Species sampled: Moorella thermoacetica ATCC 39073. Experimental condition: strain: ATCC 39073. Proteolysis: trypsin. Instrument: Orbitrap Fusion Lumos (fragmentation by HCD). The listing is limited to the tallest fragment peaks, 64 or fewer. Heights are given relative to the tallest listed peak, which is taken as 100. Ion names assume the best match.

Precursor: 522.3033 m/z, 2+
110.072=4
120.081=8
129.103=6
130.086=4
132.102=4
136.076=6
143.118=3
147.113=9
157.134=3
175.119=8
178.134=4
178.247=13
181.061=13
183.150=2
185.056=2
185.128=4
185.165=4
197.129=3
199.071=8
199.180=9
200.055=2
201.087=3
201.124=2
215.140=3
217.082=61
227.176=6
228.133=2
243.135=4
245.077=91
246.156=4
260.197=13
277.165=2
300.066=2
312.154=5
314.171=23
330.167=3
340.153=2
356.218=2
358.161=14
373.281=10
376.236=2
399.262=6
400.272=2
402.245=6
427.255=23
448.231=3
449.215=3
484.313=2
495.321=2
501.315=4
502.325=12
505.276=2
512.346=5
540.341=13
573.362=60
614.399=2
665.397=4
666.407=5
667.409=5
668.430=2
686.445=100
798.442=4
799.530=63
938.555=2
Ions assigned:
147.113 → y1
260.197 → y2
373.281 → y3
502.325 → y4
573.362 → y5
686.445 → y6
799.530 → y7
400.272 → y7^2+
245.077 → b2
358.161 → b3
129.103 → y1-18
130.086 → y1-17
484.313 → y4-18
668.430 → y6-18
340.153 → b3-18
217.082 → a2
330.167 → a3
157.134 → int(LA-28)
185.128 → int(LA)
199.180 → int(IL-28)
201.087 → int(AE)
215.140 → int(EI-28)
227.176 → int(IL)
243.135 → int(EI)
314.171 → int(LAE)
356.218 → int(EIL)
427.255 → int(EILA)
Candidate sequences:
1. DEILAELLK: 99%
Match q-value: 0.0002; Measured neutral mass: 1042.592 Da; Order not fixed by the main ion series: D1-E2